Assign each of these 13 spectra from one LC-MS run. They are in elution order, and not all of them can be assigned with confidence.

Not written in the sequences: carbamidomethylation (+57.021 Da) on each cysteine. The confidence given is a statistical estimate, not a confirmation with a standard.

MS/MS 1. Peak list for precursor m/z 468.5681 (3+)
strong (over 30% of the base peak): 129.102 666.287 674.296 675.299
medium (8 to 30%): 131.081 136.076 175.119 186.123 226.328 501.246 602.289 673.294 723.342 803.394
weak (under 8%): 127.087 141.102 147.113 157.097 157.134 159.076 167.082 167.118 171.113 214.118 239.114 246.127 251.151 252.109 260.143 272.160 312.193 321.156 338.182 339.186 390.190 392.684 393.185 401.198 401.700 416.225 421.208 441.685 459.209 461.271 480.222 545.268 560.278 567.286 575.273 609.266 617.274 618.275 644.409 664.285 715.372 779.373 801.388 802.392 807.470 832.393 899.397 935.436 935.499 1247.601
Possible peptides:
  GVNHEKYDNSLK - 90%
Peak identities: a2 (129.102) | immonium Y (136.076) | y1 (147.113) | b2 (157.097) | b4-H2O (390.190) | int(EKY) (421.208) | y4 (461.271) | y9 2+ (567.286) | y10 (1247.601)
Likely interfering peptide: SAIGEGM(ox)TR, 2+, precursor 469.22. Ions: b2 (159.076) | y1 (175.119) | b3 (272.160) | y4 (480.222) | y5 (609.266) | y6 (666.287) | y7 (779.373)

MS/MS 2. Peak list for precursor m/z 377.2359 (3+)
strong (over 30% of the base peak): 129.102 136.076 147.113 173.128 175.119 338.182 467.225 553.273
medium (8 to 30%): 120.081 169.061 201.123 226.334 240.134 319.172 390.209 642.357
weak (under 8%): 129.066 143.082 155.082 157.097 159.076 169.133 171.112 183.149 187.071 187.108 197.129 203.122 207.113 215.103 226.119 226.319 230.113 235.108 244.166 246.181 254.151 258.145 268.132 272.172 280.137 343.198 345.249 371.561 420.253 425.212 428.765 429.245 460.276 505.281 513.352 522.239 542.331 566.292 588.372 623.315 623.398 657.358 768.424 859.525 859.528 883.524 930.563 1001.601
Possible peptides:
  KAASALKDVVK - 99%
Peak identities: y1-H2O (129.102) | y1 (147.113) | y3 2+ (173.128) | int(AAS) (230.113) | y2 (246.181) | b3-NH3 (254.151) | int(KDV) (343.198) | y3 (345.249) | parent-NH3 3+ (371.561) | b5 (429.245) | y4 (460.276) | b6 (542.331) | y5 (588.372) | b8-NH3 (768.424) | y8 (859.525) | y9 (930.563) | y10 (1001.601)

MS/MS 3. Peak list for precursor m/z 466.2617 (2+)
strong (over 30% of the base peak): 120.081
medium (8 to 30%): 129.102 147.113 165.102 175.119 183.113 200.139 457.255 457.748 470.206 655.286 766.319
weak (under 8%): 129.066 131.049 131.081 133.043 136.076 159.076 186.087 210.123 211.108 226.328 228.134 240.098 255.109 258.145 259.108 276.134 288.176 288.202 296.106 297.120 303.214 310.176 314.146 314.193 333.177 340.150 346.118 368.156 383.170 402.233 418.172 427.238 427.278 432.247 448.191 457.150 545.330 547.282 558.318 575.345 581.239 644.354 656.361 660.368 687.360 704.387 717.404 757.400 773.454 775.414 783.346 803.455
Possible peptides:
  QVEMIRR - 99%
Peak identities: y1 (175.119) | a2 (200.139) | b2-H2O (210.123) | b2-NH3 (211.108) | b2 (228.134) | y4 2+ (288.176) | y2-NH3 (314.193) | b3-NH3 (340.150) | y6 2+ (402.233) | y3-NH3 (427.278) | parent-H2O 2+ (457.255) | parent-NH3 2+ (457.748) | b4-H2O (470.206) | y4-NH3 (558.318) | y4 (575.345) | y5-NH3 (687.360) | y5 (704.387) | b6 (757.400) | y6 (803.455)

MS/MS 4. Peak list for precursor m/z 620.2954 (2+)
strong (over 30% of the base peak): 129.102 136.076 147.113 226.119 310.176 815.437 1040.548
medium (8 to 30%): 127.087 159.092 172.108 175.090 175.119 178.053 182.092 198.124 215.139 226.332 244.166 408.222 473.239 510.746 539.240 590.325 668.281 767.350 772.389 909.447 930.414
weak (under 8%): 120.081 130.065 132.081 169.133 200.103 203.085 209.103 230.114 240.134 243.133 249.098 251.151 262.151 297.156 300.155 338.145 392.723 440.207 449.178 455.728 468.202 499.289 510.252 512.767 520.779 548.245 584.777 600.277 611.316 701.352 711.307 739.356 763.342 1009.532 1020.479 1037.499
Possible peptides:
  AMQHAEVYYK - 99%
Peak identities: y1-H2O (129.102) | immonium Y (136.076) | y1 (147.113) | a2 (175.090) | b2 (203.085) | int(AEV) (300.155) | y2 (310.176) | int(HAE) (338.145) | a4 (440.207) | b4 (468.202) | y3 (473.239) | y8-H2O 2+ (510.252) | y8-NH3 2+ (510.746) | b5 (539.240) | y9 2+ (584.777) | b6 (668.281) | y5 (701.352) | a7 (739.356) | b7 (767.350) | y6 (772.389) | y7 (909.447) | b8 (930.414) | y8-NH3 (1020.479) | y8 (1037.499)

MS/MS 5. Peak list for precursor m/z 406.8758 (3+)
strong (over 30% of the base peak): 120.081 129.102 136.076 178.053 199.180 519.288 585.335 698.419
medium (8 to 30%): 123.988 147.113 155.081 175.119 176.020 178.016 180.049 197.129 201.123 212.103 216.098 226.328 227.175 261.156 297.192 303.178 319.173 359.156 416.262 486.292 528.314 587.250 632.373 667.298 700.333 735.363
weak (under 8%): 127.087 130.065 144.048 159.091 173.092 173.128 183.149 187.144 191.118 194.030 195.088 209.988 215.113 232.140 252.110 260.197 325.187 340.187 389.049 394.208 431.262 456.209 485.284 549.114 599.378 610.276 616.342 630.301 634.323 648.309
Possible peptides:
  KDDPMLLSSGR - 90%
Peak identities: y1 (175.119) | y2-NH3 (215.113) | y2 (232.140) | y3 (319.173) | b3 (359.156) | b4 (456.209) | y5 (519.288) | b5 (587.250) | y6 (632.373) | b6 (700.333)
Likely interfering peptide: ILGPGLNK, 2+, precursor 406.26. Ions: y1 (147.113) | b2 (227.175) | y2 (261.156) | y4 (431.262) | y5 (528.314) | y6 (585.335) | y7 (698.419)

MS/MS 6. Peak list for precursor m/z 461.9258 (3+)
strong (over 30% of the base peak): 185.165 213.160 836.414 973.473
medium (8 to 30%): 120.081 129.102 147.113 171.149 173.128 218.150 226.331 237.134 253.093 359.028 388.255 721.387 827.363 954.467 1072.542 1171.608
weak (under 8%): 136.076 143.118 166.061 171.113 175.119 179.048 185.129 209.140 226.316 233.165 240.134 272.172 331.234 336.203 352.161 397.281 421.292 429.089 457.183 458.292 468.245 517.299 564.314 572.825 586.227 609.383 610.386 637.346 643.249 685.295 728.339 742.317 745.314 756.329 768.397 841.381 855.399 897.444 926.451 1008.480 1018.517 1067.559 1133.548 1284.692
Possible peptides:
  VLVVHDGFEGLAK - 99%
Peak identities: immonium F (120.081) | y1-H2O (129.102) | int(GL-CO) (143.118) | y1 (147.113) | int(GL) (171.113) | int(LA) (185.129) | a2 (185.165) | int(VH-CO) (209.140) | b2 (213.160) | y2 (218.150) | int(VH) (237.134) | int(HD) (253.093) | y3 (331.234) | int(VVH) (336.203) | int(VHD) (352.161) | y4 (388.255) | int(HDGF) (457.183) | y5 (517.299) | y7 (721.387) | y8 (836.414) | y9 (973.473) | y10 (1072.542) | y11 (1171.608) | y12 (1284.692)

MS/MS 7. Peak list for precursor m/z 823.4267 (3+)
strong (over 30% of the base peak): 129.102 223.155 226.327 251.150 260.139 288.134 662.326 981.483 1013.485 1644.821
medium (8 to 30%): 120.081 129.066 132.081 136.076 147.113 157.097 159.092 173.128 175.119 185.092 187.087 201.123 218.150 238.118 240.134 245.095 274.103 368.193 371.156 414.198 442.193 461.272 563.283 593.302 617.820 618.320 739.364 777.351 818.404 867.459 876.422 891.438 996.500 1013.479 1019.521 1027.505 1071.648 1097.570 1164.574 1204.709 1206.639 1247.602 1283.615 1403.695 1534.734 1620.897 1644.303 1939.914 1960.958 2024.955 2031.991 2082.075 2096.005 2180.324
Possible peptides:
  TWVTSSADPVSEHGVSTSPVLLAK - 90%
Peak identities: y1-H2O (129.102) | y1 (147.113) | immonium W (159.092) | y2-NH3 (201.123) | y2 (218.150) | a2 (260.139) | int(SAD) (274.103) | b2 (288.134) | int(SADP) (371.156) | y11 (1071.648) | y16 (1620.897) | b20 (2024.955) | y21 (2082.075)

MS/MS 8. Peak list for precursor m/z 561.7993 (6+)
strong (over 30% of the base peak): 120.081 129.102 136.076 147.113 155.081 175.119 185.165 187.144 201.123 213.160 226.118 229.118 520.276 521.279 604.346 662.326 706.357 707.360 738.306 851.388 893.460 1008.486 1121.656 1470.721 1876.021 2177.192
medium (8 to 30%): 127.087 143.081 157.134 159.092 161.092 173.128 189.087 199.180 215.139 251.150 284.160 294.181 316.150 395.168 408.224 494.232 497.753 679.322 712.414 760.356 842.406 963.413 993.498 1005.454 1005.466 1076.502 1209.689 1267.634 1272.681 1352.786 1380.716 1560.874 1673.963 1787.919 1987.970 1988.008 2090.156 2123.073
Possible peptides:
  AADHVEDLPGALSTLSDLHAHKLRVDPVNFK - 99%
Peak identities: immonium F (120.081) | y1-H2O (129.102) | b2 (143.081) | y1 (147.113) | int(PGA) (226.118) | y2 (294.181) | int(LSD) (316.150) | b4 (395.168) | y3 (408.224) | b5 (494.232) | y5 (604.346) | y12 2+ (712.414) | b7 (738.306) | b8 (851.388) | b10 (1005.466) | b11 (1076.502) | y11 (1352.786) | y13 (1560.874) | y14 (1673.963) | y16 (1876.021) | y18 (2090.156) | y19 (2177.192)

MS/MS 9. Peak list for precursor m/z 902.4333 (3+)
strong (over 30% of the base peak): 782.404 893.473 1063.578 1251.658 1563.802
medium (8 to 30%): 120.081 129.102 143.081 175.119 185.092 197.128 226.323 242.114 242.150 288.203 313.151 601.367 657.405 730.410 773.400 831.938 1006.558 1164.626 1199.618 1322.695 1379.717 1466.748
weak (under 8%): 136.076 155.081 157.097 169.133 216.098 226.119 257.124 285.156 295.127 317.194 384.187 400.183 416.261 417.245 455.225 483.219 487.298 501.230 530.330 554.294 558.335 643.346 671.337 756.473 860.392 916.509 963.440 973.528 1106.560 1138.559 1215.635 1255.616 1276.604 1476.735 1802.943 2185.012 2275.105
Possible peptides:
  GAGAASSTDSLDTLSNGPEGCVVAAVAAR picked at isotope +1 - 90%
Peak identities: y1 (175.119) | b4 (257.124) | y3 (317.194) | y4 (416.261) | y5 (487.298) | y6 (558.335) | y7 (657.405) | y8 (756.473) | y9 (916.509) | y10 (973.528) | y12 (1199.618)
Likely interfering peptide: AAVPSGASTGIYEALELR, 2+, precursor 902.97. Ions: b2 (143.081) | b3 (242.150) | y2 (288.203) | y3 (417.245) | y4 (530.330) | b7 (554.294) | y5 (601.367) | y6 (730.410) | y7 (893.473) | y8 (1006.558) | y9 (1063.578) | y10 (1164.626) | y11 (1251.658) | y12 (1322.695) | y13 (1379.717) | y14 (1466.748) | y15 (1563.802)

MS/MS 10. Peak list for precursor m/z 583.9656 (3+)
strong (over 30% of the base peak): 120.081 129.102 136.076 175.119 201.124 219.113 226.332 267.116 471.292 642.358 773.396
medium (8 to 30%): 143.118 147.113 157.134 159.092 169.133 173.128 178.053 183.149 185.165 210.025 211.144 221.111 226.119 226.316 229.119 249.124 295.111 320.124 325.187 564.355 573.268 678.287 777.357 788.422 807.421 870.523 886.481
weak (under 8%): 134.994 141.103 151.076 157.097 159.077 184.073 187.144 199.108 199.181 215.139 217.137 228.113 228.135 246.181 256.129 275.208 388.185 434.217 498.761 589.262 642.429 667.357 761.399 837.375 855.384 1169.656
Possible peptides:
  FGDLSSVSAIMGNPQVK - 90%
Peak identities: immonium F (120.081) | y1-H2O (129.102) | y1 (147.113) | y2 (246.181) | b3 (320.124) | int(PQV) (325.187) | y4 (471.292) | b6-H2O (589.262) | y6 (642.358) | y7 (773.396) | y8 (886.481)

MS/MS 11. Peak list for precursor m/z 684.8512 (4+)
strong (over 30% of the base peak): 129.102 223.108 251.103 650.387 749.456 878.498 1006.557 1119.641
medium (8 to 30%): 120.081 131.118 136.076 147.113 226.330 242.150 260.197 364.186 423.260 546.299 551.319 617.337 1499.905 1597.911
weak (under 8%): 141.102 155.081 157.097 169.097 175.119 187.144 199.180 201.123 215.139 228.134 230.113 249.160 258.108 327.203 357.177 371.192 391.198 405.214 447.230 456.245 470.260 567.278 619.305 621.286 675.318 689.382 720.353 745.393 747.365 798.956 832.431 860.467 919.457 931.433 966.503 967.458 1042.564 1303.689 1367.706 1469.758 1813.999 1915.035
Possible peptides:
  EGKLQPHEFQGGTFTISNLGMFGIK - 60%
Peak identities: immonium F (120.081) | y1-H2O (129.102) | y1 (147.113) | y2 (260.197) | b8 (919.457) | y9 (966.503)
Likely interfering peptide: LGNDFMGLTLASSQAVSNAR, 3+, precursor 684.68. Ions: y1 (175.119) | y4 (447.230) | y5 (546.299) | y6 (617.337) | y7 (745.393) | y8 (832.431)

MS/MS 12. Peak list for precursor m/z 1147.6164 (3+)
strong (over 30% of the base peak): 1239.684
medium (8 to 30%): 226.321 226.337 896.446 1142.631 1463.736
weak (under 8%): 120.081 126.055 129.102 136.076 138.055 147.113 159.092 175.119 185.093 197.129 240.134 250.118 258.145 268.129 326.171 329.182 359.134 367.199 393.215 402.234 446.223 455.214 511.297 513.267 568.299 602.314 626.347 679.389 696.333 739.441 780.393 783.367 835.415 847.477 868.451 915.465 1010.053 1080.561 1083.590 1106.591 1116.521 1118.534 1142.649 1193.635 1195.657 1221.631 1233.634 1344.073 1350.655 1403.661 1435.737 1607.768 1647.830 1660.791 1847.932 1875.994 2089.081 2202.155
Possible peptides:
  HGLSSVDSLPLDELPSTVQLLPPPTPAPAPAPAR - 90%
Peak identities: y1 (175.119) | int(PS) (185.093) | int(APA) (240.134) | int(GLS) (258.145) | int(PLD) (326.171) | int(TVQ) (329.182) | y8-NH3 2+ (367.199) | int(PPPT) (393.215) | int(PLDE) (455.214) | y5 (511.297) | int(PSTVQ) (513.267) | int(PLDEL) (568.299) | int(PSTVQL) (626.347) | y7 (679.389) | b7 (696.333) | b8 (783.367) | y9 (847.477) | a9 (868.451) | b9 (896.446) | b18-H2O 2+ (915.465) | b11 (1106.591) | y12 (1142.631) | y13 (1239.684) | b13 (1350.655) | a14 (1435.737) | b14 (1463.736) | b16 (1647.830) | b18 (1847.932) | b20 (2089.081) | b21 (2202.155)

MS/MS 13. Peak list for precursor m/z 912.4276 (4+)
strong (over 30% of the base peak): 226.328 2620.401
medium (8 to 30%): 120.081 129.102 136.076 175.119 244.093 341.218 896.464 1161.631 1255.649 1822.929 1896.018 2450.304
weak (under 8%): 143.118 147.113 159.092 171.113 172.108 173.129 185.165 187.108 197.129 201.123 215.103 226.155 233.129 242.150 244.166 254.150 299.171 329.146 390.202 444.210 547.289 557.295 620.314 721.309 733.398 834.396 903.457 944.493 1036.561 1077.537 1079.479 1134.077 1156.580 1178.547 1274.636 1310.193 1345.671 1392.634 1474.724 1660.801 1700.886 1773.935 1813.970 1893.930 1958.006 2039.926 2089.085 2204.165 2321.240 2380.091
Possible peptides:
  QAVDQISSGFFSPKDPDCFKDVVNMLMYHDR - 90%
Peak identities: immonium F (120.081) | immonium Y (136.076) | a2 (172.108) | y1 (175.119) | b3 (299.171) | y5 (721.309) | y6 (834.396) | y8 (1079.479) | y9 (1178.547) | y11 (1392.634) | b14-H2O (1474.724) | y16 (2039.926) | y19 (2380.091)
Likely interfering peptide: VDNTTIEFLLLQASDGIHHWTPPK, 3+, precursor 911.47. Ions: y1 (147.113) | b2 (215.103) | y2 (244.166) | b3 (329.146) | y3 (341.218) | y11 (1274.636) | y12 (1345.671) | y18 (2089.085)

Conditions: The sample was prepared from Rattus norvegicus. Visual cortex homogenized in 8 M urea, reduced, alkylated, trypsin digested, C18 cleanup; nanoLC on PepMap Neo C18 with Orbitrap Exploris 480, positive mode, DDA (90 min gradient) and DIA (60 min, variable 8 m/z windows). The sample: strain: Brown Norway; material: visual cortex; treatment: orchiectomy. Proteolysis was carried out with trypsin. Spectra were acquired on Orbitrap Exploris 480.